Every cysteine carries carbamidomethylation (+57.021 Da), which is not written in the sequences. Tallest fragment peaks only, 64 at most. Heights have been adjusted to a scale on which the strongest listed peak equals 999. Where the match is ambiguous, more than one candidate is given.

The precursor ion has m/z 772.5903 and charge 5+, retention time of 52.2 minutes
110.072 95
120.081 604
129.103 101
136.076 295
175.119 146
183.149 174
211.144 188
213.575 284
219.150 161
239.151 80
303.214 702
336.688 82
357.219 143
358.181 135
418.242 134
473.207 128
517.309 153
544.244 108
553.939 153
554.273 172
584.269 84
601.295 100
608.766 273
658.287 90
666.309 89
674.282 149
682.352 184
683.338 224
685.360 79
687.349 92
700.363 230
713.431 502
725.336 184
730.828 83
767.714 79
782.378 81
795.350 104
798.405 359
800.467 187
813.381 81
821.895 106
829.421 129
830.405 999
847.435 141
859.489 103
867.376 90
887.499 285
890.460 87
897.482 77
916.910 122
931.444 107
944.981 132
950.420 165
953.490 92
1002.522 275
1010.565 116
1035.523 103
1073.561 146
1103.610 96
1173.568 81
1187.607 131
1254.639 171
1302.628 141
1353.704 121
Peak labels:
175.119 → y1 +R
303.214 → y2 +K
418.242 → y3 +D
517.309 → y4 +V
713.431 → y6 +PV
357.219 → y6(2+)
800.467 → y7 +S
887.499 → y8 +S
1002.522 → y9 +D
1073.561 → y10 +A
1187.607 → y11 +N
1302.628 → y12 +D
725.336 → y13(2+) +M[Oxidation]
830.405 → y15(2+) +PL
553.939 → y15(3+)
1173.568 → y21(2+)
890.460 → y24(3+) +PLI
601.295 → b5
700.363 → b6 +V
847.435 → b7 +F
798.405 → y15-CH4SO(2+)
821.895 → y15-NH3(2+)
239.151 → b2-H2O
120.081 → b2-H2O(2+)
584.269 → b5-NH3
682.352 → b6-H2O
683.338 → b6-NH3
829.421 → b7-H2O
953.490 → b17-H2O(2+)
1035.523 → b18-NH3(2+)
183.149 → internal PL-CO
211.144 → internal PL
358.181 → internal PLM[Oxidation]
473.207 → internal PLM[Oxidation]D
658.287 → internal PLM[Oxidation]DNA
110.072 → immonium H
136.076 → immonium Y
554.273 → y15(3+) iso1
Candidate peptides:
- QKTENVFVDEPLIHATTYIPLM[Oxidation]DNADSSPVVDKR [99%]
Elemental formula: C169H268N44O57S
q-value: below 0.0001
Protein's organism: Homo sapiens

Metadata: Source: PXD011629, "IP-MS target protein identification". Antibody cross-linked to CNBr-activated Sepharose 4B, pull-down from membrane or nuclear extracts; target band excised from Coomassie-stained SDS-PAGE, in-gel digested; LC-MS/MS on Q Exactive or LTQ Orbitrap Velos. Conditions of this sample: material: SDS-PAGE gel band of immunoprecipitate; treatment: immunoprecipitation with monoclonal antibody; extract: antibody pull-down, in-gel digest. Digestion enzyme: trypsin. Method used for fragmentation: HCD.